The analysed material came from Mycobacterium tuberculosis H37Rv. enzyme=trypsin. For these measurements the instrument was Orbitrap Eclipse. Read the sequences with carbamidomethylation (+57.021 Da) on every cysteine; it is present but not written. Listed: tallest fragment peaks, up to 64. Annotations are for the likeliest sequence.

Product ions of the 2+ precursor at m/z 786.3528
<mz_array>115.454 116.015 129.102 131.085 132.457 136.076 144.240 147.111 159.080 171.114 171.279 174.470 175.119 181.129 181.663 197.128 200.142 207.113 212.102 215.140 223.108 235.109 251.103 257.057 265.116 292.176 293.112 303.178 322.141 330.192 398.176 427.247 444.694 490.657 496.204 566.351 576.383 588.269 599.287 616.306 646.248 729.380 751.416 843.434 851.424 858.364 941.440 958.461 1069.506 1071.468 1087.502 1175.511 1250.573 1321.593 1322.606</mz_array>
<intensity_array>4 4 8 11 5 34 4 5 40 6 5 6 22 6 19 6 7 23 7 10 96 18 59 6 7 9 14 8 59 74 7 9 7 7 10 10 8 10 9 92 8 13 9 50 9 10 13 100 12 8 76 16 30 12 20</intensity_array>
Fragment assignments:
- y9+, 958.461
- a2+, 223.108
- y5+, 616.306
- y10+, 1087.502
- b2+, 251.103
- b3+, 322.141
- y8+, 843.434
- imm. Y, 136.076
- y11+, 1250.573
- int(YA-CO), 207.113
- y1+, 175.119
- y12+ M+1, 1322.606
- int(YA), 235.109
- int(YE), 293.112
- y9-NH3+, 941.440
- y12+, 1321.593
- int(GL), 171.114
Proposed peptides:
- SYAYEN(deam)GGLPTNER (prob. 99%)
Modified residues: deamidation on N6
Elemental formula: C67H98N18O26
Calculated monoisotopic mass: 1570.6900 Da
Precursor mass error: +0.7 ppm
Explained intensity: 64%
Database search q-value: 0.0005
Protein: Ribonuclease 3 (rnc, P9WH03)
Position in protein: 29-42
Order not shown by the fragments: S1-Y2, G7-L9, P10-E13